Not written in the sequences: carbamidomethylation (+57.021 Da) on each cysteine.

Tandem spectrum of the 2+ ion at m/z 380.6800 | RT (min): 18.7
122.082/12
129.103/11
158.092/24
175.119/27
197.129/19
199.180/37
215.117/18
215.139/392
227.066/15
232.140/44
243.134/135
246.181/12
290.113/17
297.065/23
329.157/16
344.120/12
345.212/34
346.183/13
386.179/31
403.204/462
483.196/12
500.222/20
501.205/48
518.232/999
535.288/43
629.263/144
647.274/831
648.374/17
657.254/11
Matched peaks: y1-NH3 at 158.092, y1 at 175.119, y2-NH3 at 215.117, a2 at 215.139, y2 at 232.140, b2 at 243.134, y3-NH3 at 329.157, internal-DGNG at 344.120, y3 at 346.183, y4-NH3 at 386.179, y4 at 403.204, y5-H2O at 500.222, y5-NH3 at 501.205, y5 at 518.232, y6-H2O at 629.263, y6 at 647.274
Assignment: IEDGNGR
Assignment confidence: highly likely
Modified residues: none | Molecular formula: C29H49N11O13 | Theoretical neutral mass: 759.3511 Da | Precursor error: -7.5 ppm | Intensity explained: 92% | Protein: Adaptin ear-binding coat-associated protein 2 (NECAP2, Q9NVZ3) | Species: Homo sapiens

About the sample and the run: Sample species: Homo sapiens. Cleavage enzyme: trypsin. MS2 fragmentation method: HCD.